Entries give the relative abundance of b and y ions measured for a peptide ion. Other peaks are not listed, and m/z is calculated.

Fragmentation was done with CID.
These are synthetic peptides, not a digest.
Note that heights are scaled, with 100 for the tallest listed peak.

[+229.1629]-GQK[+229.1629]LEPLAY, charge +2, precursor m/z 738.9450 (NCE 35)
253.118=1 y2, 415.250=2 b2, 443.300=10 b4^2, 463.255=11 y4,
507.821=94 b5^2, 556.347=29 b6^2, 592.298=1 y5, 612.889=92 b7^2,
648.408=100 b8^2, 772.508=4 b3, 885.592=7 b4, 1014.635=44 b5,
1062.640=2 y7, 1224.772=1 b7

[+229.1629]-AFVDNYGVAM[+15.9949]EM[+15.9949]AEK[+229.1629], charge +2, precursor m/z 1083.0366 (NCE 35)
376.276=14 y1, 662.371=100 b4, 776.414=14 b5, 939.477=29 b6,
996.499=14 b7, 1095.567=14 b8, 1226.596=14 y9, 1503.702=43 y11

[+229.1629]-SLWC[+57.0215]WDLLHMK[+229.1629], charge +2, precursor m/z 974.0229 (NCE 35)
317.202=13 b1, 376.276=32 y1, 430.286=23 b2, 507.316=51 y2,
586.328=1 y7^2, 616.366=24 b3, 644.375=67 y3, 666.344=2 y8^2,
720.868=9 b9^2, 757.459=29 y4, 759.383=8 y9^2, 776.396=23 b4,
786.389=5 b10^2, 815.925=4 y10^2, 870.543=85 y5, 962.476=6 b5,
985.570=16 y6, 1077.503=100 b6, 1171.650=24 y7, 1190.587=38 b7,
1303.671=47 b8, 1331.680=27 y8, 1440.730=22 b9, 1517.760=16 y9,
1571.770=11 b10, 1630.844=5 y10

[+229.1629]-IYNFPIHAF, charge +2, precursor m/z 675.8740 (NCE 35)
343.254=4 b1, 374.182=11 y3, 504.751=3 y8^2, 506.318=4 b2,
557.816=91 b7^2, 584.319=9 y5, 593.335=100 b8^2, 620.361=6 b3,
731.388=3 y6, 767.429=16 b4, 845.430=2 y7, 864.482=2 b5,
977.566=51 b6, 1008.494=5 y8

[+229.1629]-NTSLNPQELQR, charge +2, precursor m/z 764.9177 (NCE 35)
303.178=6 y2, 337.185=2 y5^2, 344.213=48 b1, 416.262=66 y3,
445.261=41 b2, 499.275=1 y8^2, 532.293=64 b3, 545.304=16 y4,
645.377=98 b4, 673.363=10 y5, 759.420=100 b5, 770.416=82 y6,
856.473=5 b6, 884.458=77 y7, 984.531=30 b7, 997.543=44 y8,
1084.575=65 y9, 1113.574=90 b8, 1185.622=69 y10, 1226.658=31 b9,
1354.716=45 b10

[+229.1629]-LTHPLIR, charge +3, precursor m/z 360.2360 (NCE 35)
175.119=3 y1, 249.674=100 y4^2, 288.203=15 y2, 291.184=22 b3^2,
318.203=2 y5^2, 339.710=10 b4^2, 343.254=4 b1, 396.252=3 b5^2,
401.287=19 y3, 444.302=19 b2, 452.795=1 b6^2, 498.340=53 y4,
581.361=37 b3

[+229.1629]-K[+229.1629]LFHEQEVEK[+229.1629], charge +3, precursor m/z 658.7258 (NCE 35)
294.218=14 b1^2, 302.697=1 y3^2, 350.760=11 b2^2, 376.276=51 y1,
424.294=25 b3^2, 492.823=80 b4^2, 495.769=4 y6^2, 505.318=62 y2,
557.345=90 b5^2, 564.298=58 y7^2, 587.428=13 b1, 604.387=68 y3,
621.374=96 b6^2, 685.895=100 b7^2, 694.375=7 y9^2, 700.512=10 b2,
733.429=52 y4, 735.429=49 b8^2, 799.951=39 b9^2, 847.581=20 b3,
861.488=54 y5, 984.639=7 b4, 990.531=35 y6, 1113.682=7 b5,
1127.589=11 y7

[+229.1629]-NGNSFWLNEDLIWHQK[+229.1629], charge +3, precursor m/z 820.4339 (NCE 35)
321.200=18 y3^2, 344.213=5 b1, 376.276=81 y1, 401.235=1 b2,
414.240=25 y4^2, 470.782=8 y5^2, 504.334=79 y2, 515.278=12 b3,
527.324=26 y6^2, 584.837=18 y7^2, 602.310=14 b4, 641.393=100 y3,
649.359=14 y8^2, 706.380=27 y9^2, 749.378=53 b5, 762.922=23 y10^2,
827.473=74 y4, 855.962=12 y11^2, 929.496=8 y12^2, 935.457=63 b6,
940.557=36 y5, 973.012=5 y13^2, 978.484=22 b14^2, 1030.034=10 y14^2,
1042.513=62 b15^2, 1048.541=44 b7, 1053.641=15 y6, 1058.544=10 y15^2,
1162.584=10 b8, 1168.668=10 y7, 1291.627=8 b9, 1297.710=19 y8,
1406.654=33 b10, 1411.753=10 y9, 1519.738=14 b11, 1524.837=1 y10,
1632.822=27 b12, 1818.901=14 b13

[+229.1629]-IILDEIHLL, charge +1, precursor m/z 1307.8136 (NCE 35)
456.338=3 b2, 569.422=4 b3, 684.449=28 b4, 739.398=1 y6,
813.492=41 b5, 852.483=2 y7, 926.576=61 b6, 965.567=4 y8,
1063.635=79 b7, 1176.719=100 b8